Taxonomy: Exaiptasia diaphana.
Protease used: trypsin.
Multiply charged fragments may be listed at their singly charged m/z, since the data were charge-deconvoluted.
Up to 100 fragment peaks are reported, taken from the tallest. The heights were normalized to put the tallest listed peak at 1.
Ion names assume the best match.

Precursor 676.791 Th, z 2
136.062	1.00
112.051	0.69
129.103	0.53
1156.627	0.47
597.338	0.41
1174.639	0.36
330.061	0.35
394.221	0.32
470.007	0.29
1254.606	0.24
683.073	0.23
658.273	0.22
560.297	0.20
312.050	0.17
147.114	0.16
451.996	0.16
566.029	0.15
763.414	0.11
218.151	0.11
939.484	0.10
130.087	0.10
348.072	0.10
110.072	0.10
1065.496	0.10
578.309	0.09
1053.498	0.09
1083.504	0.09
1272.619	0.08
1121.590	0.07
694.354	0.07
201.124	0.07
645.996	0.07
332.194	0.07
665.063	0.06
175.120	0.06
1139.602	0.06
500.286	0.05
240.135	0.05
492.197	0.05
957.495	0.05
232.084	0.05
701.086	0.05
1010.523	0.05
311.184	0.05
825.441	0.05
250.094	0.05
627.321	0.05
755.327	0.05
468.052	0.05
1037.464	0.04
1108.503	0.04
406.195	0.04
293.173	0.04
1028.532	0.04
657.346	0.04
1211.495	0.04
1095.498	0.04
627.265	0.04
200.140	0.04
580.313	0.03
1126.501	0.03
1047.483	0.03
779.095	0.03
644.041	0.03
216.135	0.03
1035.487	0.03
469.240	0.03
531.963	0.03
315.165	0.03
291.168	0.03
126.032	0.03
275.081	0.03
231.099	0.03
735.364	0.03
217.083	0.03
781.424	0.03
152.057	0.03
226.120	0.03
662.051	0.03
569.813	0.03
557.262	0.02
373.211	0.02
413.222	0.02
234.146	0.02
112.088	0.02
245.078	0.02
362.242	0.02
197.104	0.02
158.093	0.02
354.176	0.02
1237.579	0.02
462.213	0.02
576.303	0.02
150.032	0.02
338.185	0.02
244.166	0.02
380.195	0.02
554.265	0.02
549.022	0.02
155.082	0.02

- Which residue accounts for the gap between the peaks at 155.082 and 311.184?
  The match is arginine (R): gap 156.102, residue mass 156.101.

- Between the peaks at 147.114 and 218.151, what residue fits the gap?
  With a residue mass of 71.037, alanine (A) matches the gap of 71.037.

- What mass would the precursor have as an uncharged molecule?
  It is 1351.567 Da, since (m/z − 1.00728) × 2 gives that value.

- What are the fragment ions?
  y1 (147.11), y2 (218.15), y3 (332.19), y5 (500.29), y6 (597.34), b2 (155.08), b3 (311.18), b4 (492.20), y1-H2O (129.10), y1-NH3 (130.09), y2-H2O (200.14), y2-NH3 (201.12), y3-NH3 (315.17), y6-NH3 (580.31), y8-H3PO4 (763.41), b3-H2O (293.17), b4-H3PO4 (394.22), b6-H3PO4 (658.27), b7-H3PO4 (755.33), b9-H3PO4²⁺ (462.21), b10-H3PO4 (1037.46), b11-H3PO4 (1108.50), PANA internal (354.18), PPAN internal (380.20), Imm-R-NH3 (112.09)

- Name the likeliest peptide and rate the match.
  #1 GPRT[Phospho]PS[Phospho]PPANAK (confidence 99%)

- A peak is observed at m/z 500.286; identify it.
  The peak at m/z 500.286 is assigned to y5, which represents the last 5 residues (PANAK), charge 1+.

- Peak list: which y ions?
  y1, y2, y3, y5 and y6.

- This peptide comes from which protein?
  C3H1-type domain-containing protein (A0A913XLN1), residues 494 to 505.

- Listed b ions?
  b2, b3 and b4.